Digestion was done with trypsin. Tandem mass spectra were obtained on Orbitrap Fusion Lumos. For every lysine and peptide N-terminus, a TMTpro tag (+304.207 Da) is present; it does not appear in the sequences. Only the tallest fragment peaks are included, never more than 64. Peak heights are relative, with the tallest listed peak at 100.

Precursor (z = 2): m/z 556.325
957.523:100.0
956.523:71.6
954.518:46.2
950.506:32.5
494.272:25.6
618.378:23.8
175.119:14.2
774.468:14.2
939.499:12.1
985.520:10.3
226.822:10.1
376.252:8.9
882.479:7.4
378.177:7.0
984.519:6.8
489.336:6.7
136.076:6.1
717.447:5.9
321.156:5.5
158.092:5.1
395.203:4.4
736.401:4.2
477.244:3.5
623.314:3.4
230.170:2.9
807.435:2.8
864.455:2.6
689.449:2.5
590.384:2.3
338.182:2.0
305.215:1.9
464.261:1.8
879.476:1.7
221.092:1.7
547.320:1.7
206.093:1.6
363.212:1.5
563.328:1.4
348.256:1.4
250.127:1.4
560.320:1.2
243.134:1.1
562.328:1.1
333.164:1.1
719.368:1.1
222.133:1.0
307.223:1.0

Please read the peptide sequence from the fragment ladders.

In neutral form, the 2+ precursor at m/z 556.325 has a mass of 1110.635 Da.

From a start of water plus a proton (19.018), the y ions read from the C-terminal end:
y1 175.119: +156.101 = R
y2 338.182: +163.063 = Y
y3 395.203: +57.021 = G
y4 494.272: +99.069 = V
y5 623.314: +129.042 = E
y6 736.401: +113.087 = L/I
Subtract the last y ion from the whole peptide (MH+): 375.24 = A with the terminal +304.21

b series, read from the N-terminus, beginning at a proton (1.007):
b1 376.252: +375.245 = A with the terminal +304.21
b2 489.336: +113.084 = L/I
b3 618.378: +129.042 = E
b4 717.447: +99.069 = V
b5 774.468: +57.021 = G
Spacing between the final b ion and MH+ minus water: 319.16 = possibly R + Y

We match the spectrum to ALEVGYR, calculated mass 1110.636 Da. Note that the steps do not separate L from I.

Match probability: 0.99
Matched peaks: 136.076 (imm. Y), 158.092 (y1-NH3), 175.119 (y1), 305.215 (whole tag), 321.156 (y2-NH3), 338.182 (y2), 348.256 (a1), 376.252 (b1), 378.177 (y3-NH3), 395.203 (y3), 477.244 (y4-NH3), 489.336 (b2), 494.272 (y4), 547.320 (p-H2O(2+)), 590.384 (a3), 618.378 (b3), 623.314 (y5), 689.449 (a4), 717.447 (b4), 719.368 (y6-NH3), 736.401 (y6), 774.468 (b5)